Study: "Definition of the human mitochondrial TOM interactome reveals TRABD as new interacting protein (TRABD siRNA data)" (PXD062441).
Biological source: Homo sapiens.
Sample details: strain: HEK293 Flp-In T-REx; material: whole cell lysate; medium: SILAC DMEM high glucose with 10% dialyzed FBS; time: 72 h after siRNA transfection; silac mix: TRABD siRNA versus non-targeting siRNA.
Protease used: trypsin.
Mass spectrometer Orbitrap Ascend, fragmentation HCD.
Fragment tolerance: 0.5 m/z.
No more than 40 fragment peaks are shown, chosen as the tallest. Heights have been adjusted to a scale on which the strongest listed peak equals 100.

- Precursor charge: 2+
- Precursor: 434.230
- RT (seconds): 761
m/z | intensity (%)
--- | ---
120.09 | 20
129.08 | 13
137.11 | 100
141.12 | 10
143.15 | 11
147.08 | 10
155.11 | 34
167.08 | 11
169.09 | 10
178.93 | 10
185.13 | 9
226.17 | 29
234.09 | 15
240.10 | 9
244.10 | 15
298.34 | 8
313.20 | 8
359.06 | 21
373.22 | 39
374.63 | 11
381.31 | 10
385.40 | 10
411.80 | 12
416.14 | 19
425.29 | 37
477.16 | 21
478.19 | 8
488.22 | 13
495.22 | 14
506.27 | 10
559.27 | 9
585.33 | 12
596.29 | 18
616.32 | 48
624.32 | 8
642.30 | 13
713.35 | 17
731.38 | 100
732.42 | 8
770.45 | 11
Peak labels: 155.11 [y1+ +K[Label:13C(6)15N(2)]], 226.17 [y2+ +A], 373.22 [y3+ +F], 488.22 [y4+ +D], 559.27 [y5+ +A], 616.32 [y6+ +G], 731.38 [y7+ +D], 495.22 [b5+], 642.30 [b6+ +F], 713.35 [b7+ +A], 137.11 [y1-H2O+], 234.09 [b2-H2O+], 477.16 [b5-H2O+], 624.32 [b6-H2O+], 425.29 [p-H2O++], 120.09 [imm F], 732.42 [y7+ 13C]
Possible identities:
1) K[Label:13C(6)15N(2)]DGADFAK[Label:13C(6)15N(2)] - confident, 99%
Matched intensity: 66%
Bond coverage: 7 of 7
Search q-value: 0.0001
Residues the ladder does not order: none